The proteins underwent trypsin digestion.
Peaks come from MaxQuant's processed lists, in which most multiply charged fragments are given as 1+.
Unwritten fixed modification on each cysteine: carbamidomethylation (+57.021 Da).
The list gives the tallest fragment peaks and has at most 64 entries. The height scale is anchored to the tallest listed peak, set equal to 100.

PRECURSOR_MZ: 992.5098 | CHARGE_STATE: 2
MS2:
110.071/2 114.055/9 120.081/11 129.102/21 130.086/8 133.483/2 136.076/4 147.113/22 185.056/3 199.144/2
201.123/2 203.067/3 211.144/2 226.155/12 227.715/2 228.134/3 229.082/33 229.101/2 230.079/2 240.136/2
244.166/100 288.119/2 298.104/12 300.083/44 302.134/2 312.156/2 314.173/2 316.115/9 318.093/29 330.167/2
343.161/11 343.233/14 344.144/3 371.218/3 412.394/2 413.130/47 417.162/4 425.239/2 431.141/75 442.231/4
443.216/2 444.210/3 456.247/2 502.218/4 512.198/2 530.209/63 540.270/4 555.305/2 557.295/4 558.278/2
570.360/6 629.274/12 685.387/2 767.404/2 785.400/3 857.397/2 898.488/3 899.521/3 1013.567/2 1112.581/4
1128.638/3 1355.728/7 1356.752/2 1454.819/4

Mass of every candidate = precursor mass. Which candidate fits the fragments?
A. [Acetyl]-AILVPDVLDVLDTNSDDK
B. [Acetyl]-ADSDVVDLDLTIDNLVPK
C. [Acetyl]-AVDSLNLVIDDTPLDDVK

B - [Acetyl]-ADSDVVDLDLTIDNLVPK. A count of matched b and y ions gives 2 for A, 15 for B and 2 for C.

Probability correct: 99%
Peak assignments: y2 = 244.166, b4 = 431.141, b5 = 530.209, b4-18 = 413.130, DSD-18 internal = 300.083, b2 = 229.082, DSD internal = 318.093, y1 = 147.113, y1-18 = 129.102, y3 = 343.233, b6 = 629.274, b3-18 = 298.104, y2-18 = 226.155, IDN internal = 343.161, b1 = 114.055, b3 = 316.115, y1-17 = 130.086, y12 = 1355.728, y5 = 570.360, DSDV internal = 417.162, a5 = 502.218, DNLV internal = 442.231, y13 = 1454.819, TIDN internal = 444.210, DS internal = 203.067, DLD internal = 344.144, DS-18 internal = 185.056, NL internal = 228.134, y8 = 899.521, VDLD internal = 443.216, DN internal = 230.079, DLT internal = 330.167, b8 = 857.397, b5-18 = 512.198, y6 = 685.387, a3 = 288.119, IDNL internal = 456.247, VV internal = 199.144, DVV internal = 314.173, SDV internal = 302.134, DLT-18 internal = 312.156